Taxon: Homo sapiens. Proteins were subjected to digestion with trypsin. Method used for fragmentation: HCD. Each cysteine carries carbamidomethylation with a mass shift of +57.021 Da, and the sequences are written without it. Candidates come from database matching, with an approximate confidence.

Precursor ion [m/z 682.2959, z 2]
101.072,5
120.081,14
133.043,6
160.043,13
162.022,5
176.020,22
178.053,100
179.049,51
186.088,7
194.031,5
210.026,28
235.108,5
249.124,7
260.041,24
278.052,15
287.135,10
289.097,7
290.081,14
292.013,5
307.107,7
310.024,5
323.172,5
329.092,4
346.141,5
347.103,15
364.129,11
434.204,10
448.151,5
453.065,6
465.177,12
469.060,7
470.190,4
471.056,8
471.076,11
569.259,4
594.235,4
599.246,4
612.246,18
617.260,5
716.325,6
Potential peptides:
* FSESTTVFTGQC (very high)
PTMs: only the fixed ones
Theoretical neutral mass: 1362.5762 Da
Bond coverage: 6 of 11
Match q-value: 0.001
Protein: Avidin (AVD, P02701)
Residues: 96-107
Organism: Gallus gallus
Cleavage: one end was not made by the enzyme
Assigned peaks:
mz,ion
101.072,imm Q
120.081,imm F
133.043,imm C(cam)
179.049,y1+
235.108,b2+
287.135,internal TGQ
289.097,y2-H2O+
290.081,y2-NH3+
307.107,y2+
346.141,b3-H2O+
347.103,y3-NH3+
364.129,y3+
434.204,internal FTGQ
448.151,y4-NH3+
465.177,y4+
594.235,y5-H2O+
612.246,y5+